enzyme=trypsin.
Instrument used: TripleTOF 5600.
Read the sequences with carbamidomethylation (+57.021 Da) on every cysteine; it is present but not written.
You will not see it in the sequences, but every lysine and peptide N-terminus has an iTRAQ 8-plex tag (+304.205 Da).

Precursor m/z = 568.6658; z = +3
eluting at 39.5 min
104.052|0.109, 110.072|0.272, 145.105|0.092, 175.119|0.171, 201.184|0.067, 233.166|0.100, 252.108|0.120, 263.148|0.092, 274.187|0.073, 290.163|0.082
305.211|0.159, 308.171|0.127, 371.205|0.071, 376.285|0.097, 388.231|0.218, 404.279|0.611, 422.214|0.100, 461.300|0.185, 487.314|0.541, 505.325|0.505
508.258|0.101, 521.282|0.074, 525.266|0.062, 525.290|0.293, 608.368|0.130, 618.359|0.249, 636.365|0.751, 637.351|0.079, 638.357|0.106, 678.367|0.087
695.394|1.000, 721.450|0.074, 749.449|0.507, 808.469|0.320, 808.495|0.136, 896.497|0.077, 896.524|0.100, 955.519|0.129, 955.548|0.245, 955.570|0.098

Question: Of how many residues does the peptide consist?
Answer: Residue count: 12.

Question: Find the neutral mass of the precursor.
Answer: Evaluating 3 × (m/z − 1.00728) gives 1702.976 Da.

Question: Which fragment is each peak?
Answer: y1 (175.119), y2 (274.187), y3 (388.231), y4 (525.290), y4²⁺ (263.148), y6 (695.394), y7 (808.469), y8 (955.548), b1 (404.279), b2 (505.325), b3 (636.365), b4 (749.449), b5 (896.524), y3-NH3 (371.205), y4-NH3 (508.258), y6-NH3 (678.367), b2-H2O (487.314), b3-H2O (618.359), a1 (376.285), a3 (608.368), int HN (252.108), int GLH (308.171), int GLHN (422.214), imm M (104.052), imm H (110.072), whole tag (305.211)

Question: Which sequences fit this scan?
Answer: VTMLFLGLHNVR
Confidence: confident

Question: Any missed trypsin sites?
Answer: It has none.

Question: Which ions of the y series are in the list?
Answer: y1, y2, y3, y4, y6, y7 and y8.

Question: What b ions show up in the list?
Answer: b1, b2, b3, b4 and b5.

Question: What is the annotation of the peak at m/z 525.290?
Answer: m/z 525.290, ion y4, the last 4 residues (HNVR), charge 1+.